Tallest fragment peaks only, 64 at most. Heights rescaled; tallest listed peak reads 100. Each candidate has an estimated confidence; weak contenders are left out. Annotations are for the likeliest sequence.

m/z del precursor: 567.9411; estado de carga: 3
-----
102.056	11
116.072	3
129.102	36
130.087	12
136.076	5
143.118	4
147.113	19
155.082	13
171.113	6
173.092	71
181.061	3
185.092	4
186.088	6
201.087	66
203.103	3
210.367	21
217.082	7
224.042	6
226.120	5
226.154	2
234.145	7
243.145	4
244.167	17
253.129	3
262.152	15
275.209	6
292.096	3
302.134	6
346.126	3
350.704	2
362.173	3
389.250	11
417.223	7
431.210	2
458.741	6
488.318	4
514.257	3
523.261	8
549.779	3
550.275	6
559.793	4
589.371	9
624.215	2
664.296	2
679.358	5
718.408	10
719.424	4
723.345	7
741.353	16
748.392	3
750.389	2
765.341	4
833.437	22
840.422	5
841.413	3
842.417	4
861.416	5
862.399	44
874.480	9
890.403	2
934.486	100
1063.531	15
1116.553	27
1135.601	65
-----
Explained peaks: 147.11 is y(1), 234.15 is y(2), 664.30 is y(5), 765.34 is y(6), 862.40 is y(7), 226.15 is b(2), 741.35 is b(7), 840.42 is b(8), 129.10 is y(1)-H2O, 130.09 is y(1)-NH3, 173.09 is y(3)-H2O++, 723.35 is b(7)-H2O, 362.17 is b(7)-H2O++, 102.06 is immonium E
Peptide call: KPQENGSVPTN[Deamidated]WESK [probable]
PTMs: deamidation on N11 | Elemental formula: C73H112N20O27 | Calculated mass: 1700.8006 Da | Precursor error: +0.5 ppm | Explained intensity: 30% | Protein match: Trehalose-6-phosphate hydrolase (treA, P39795) | Organism: Bacillus subtilis | Neutral mass: 1700.801 Da | Stretches of unproven order: K1-P2, Q3-S7, N11-E13

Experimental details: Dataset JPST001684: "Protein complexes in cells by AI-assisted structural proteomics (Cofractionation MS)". Species sampled: Bacillus subtilis subsp. subtilis str. 168. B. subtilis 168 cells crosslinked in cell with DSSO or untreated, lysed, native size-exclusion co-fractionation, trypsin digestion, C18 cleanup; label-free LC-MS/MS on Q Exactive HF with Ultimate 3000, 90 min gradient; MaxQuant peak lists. The sample: strain: 168. Proteolysis was carried out with trypsin.